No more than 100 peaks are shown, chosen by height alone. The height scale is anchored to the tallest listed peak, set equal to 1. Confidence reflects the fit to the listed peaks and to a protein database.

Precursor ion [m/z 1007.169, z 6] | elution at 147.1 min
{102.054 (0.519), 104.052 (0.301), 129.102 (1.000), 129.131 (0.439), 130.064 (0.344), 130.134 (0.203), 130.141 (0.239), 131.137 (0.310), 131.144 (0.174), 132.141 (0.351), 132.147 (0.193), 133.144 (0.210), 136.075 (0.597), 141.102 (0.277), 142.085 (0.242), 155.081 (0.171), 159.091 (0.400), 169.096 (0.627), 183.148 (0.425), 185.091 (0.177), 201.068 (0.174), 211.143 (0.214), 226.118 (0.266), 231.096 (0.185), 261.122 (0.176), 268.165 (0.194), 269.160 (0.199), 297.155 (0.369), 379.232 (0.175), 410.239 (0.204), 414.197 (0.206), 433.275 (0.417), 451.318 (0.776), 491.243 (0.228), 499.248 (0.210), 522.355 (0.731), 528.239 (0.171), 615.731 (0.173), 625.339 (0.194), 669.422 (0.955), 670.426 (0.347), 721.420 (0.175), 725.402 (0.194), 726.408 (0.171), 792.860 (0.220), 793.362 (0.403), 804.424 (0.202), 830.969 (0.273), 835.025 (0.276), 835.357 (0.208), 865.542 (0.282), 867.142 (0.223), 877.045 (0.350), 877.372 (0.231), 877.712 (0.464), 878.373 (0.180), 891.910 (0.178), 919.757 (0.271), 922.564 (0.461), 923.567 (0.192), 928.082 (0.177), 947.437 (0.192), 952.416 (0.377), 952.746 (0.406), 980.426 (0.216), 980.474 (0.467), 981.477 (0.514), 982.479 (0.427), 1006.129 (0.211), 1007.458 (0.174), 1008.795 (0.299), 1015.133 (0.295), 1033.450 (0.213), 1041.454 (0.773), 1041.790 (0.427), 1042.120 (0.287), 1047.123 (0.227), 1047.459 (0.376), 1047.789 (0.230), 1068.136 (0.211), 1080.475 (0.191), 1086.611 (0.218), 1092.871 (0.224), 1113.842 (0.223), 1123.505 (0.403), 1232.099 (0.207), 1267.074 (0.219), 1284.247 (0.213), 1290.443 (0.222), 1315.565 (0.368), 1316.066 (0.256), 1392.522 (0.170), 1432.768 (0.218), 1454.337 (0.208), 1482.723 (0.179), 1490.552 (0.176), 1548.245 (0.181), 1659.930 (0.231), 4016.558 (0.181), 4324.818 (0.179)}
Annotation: no assignments
Hits: no peptide assigned
Measured neutral mass: 6036.970 Da

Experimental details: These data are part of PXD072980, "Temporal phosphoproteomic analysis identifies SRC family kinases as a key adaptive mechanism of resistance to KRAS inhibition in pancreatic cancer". Derived from Homo sapiens. Conditions of this sample: strain: Panc 04.03; material: pancreatic cancer cells. Digestion of the proteins employed trypsin. Spectra were acquired by HCD fragmentation; the instrument was Orbitrap Exploris 480.